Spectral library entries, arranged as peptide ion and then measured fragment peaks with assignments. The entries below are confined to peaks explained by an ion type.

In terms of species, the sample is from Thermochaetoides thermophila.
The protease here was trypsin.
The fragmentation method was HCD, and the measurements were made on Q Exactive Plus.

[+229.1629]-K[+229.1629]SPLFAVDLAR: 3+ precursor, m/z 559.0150
120.080|62 [Imm-F]  158.092|41 [y1-NH3]
175.119|284 [y1]  229.129|40 [y2-NH3]
230.170|258 [tag ion]  294.217|59 [b1++]
337.733|165 [b2++]  359.239|413 [y3]
442.801|224 [b4++]  474.266|58 [y4]
516.336|206 [b5++]  551.854|249 [b6++]
553.011|47 [p-H2O+++]  553.346|55 [p-H2O+++ isotope]
573.336|58 [y5]  601.388|116 [b7++]
644.373|130 [y6]  658.902|1000 [b8++]
674.461|38 [b2]  715.445|91 [b9++]
750.960|76 [b10++]  791.439|172 [y7]
904.523|36 [y8]  1001.576|141 [y9]
1088.608|74 [y10]
Conf.: almost certain

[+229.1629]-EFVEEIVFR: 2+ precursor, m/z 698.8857
112.086|29 [Imm-R-NH3]  120.080|138 [Imm-F]
158.092|88 [y1-NH3]  175.119|471 [y1]
219.149|38 [internal FV-CO]  230.170|361 [tag ion]
247.144|46 [internal FV]  259.092|33 [internal EE]
305.160|260 [y2-NH3]  322.187|71 [y2]
331.217|153 [a1]  359.212|351 [b1]
404.228|70 [y3-NH3]  421.254|43 [y3]
478.286|57 [a2]  505.228|23 [internal FVEE]
506.280|205 [b2]  534.338|272 [y4]
577.352|32 [a3]  605.349|219 [b3]
663.381|223 [y5]  689.881|118 [p-H2O++]
706.394|46 [a4]  734.391|390 [b4]
792.424|165 [y6]  835.441|131 [a5]
863.433|1000 [b5]  874.457|22 [y7-NH3]
891.492|216 [y7]  948.521|58 [a6]
958.507|19 [b6-H2O]  976.517|662 [b6]
1038.560|492 [y8]  1047.590|30 [a7]
1075.585|398 [b7]
Conf.: almost certain

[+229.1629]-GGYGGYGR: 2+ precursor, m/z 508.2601
112.087|121 [Imm-R-NH3]  136.075|444 [Imm-Y]
158.092|281 [y1-NH3]  175.118|406 [y1]
215.113|307 [y2-NH3]  230.169|441 [tag ion]
232.140|39 [y2]  259.196|46 [a1]
278.112|32 [internal GYG]  287.191|69 [b1]
344.212|96 [b2]  378.175|110 [y3-NH3]
435.198|46 [y4-NH3]  452.225|45 [y4]
479.280|110 [a3]  492.219|73 [y5-NH3]
499.255|154 [p-H2O++]  536.304|24 [a4]
564.297|197 [b4]  593.323|96 [a5]
621.318|1000 [b5]  655.281|24 [y6-NH3]
672.308|66 [y6]  729.331|176 [y7]
756.386|484 [a6]  784.381|523 [b6]
813.406|30 [a7]  841.408|319 [b7]
Conf.: almost certain